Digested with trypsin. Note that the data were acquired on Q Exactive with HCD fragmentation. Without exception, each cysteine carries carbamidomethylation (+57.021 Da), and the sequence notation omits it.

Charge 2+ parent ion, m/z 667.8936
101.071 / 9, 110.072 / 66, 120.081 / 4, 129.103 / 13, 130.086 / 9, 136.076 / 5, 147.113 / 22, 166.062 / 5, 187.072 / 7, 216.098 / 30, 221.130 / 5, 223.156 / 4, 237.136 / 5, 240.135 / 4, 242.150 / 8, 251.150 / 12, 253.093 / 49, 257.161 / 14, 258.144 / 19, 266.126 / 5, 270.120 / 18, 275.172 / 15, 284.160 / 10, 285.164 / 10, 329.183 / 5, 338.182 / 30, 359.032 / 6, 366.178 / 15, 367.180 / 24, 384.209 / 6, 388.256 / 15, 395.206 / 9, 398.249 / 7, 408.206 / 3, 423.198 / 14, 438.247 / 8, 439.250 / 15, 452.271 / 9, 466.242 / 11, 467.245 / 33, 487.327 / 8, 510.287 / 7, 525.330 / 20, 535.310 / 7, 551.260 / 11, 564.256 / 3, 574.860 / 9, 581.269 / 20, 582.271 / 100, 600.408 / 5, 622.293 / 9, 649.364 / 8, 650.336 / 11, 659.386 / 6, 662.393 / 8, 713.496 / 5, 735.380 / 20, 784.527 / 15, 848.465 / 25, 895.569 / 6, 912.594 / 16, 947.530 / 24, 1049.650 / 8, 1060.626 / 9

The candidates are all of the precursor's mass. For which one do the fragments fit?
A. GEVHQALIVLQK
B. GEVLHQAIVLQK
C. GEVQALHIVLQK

A fits best. Matched b and y ion counts: 19 for A, 13 for B and 13 for C.

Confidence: almost certain, 99%
Explained peaks: 147.113 = y_1, 275.172 = y_2, 388.256 = y_3, 487.327 = y_4, 600.408 = y_5, 713.496 = y_6, 784.527 = y_7, 912.594 = y_8, 1049.650 = y_9, 525.330 = y_9++, 574.860 = y_10++, 187.072 = b_2, 423.198 = b_4, 551.260 = b_5, 622.293 = b_6, 735.380 = b_7, 848.465 = b_8, 947.530 = b_9, 1060.626 = b_10, 129.103 = y_1-H2O, 130.086 = y_1-NH3, 257.161 = y_2-H2O, 895.569 = y_8-NH3, 258.144 = a_3, 395.206 = a_4, 659.386 = precursor-NH3++, 366.178 = internal-EVH, 101.071 = imm Q, 110.072 = imm H